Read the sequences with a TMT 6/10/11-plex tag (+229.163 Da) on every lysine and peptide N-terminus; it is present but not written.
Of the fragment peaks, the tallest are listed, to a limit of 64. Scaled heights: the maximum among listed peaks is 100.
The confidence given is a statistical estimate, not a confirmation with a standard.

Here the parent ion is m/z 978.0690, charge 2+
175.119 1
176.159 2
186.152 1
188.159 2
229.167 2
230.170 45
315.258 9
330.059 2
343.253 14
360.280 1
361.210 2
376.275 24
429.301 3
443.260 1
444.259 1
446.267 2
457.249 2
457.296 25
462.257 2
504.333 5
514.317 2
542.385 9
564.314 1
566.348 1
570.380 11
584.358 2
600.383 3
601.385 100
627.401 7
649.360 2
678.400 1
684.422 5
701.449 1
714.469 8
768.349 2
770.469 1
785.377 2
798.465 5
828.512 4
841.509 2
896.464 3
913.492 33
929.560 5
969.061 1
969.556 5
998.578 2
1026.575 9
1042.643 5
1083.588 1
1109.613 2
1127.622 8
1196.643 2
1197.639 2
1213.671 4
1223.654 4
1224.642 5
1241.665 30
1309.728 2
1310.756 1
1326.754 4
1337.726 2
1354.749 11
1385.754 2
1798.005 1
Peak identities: 601.385 = y3 | 230.170 = tag ion | 913.492 = b7 | 1241.665 = b10 | 457.296 = b2 | 376.275 = y1 | 343.253 = b1 | 570.380 = b3 | 1354.749 = b11 | 315.258 = a1 | 542.385 = a3 | 1026.575 = b8 | 714.469 = y4 | 1127.622 = b9 | 627.401 = b4 | 1224.642 = b10-NH3 | 929.560 = y6 | 798.465 = b6 | 684.422 = b5 | 969.556 = prec-NH3 2+ | 504.333 = y2 | 1042.643 = y7 | 1326.754 = a11 | 1213.671 = a10 | 1223.654 = b10-H2O | 828.512 = y5 | 429.301 = a2 | 896.464 = b7-NH3 | 1385.754 = y11 | 1109.613 = b9-H2O | 1337.726 = b11-NH3 | 998.578 = a8 | 584.358 = y3-NH3 | 770.469 = a6 | 969.061 = prec-H2O 2+
Call: LNLGGNDLTNIPQK
Confidence: 99%
Molecular formula: C80[13C]8H149N21[15N]2O26
Calculated mass: 1954.1253 Da
Error: -1.0 ppm
Cleavages seen: 13 of 13
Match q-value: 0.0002
Stretches of unproven order: none

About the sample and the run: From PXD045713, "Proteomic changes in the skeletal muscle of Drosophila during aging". Sample from Drosophila melanogaster. The sample: run type: fraction series; strain: w1118; material: thorax (skeletal muscle), male; mixed conditions: age 1 week and 8 weeks; fraction: 2. enzyme=trypsin. Fragment spectra were generated by HCD and measured on Orbitrap Fusion.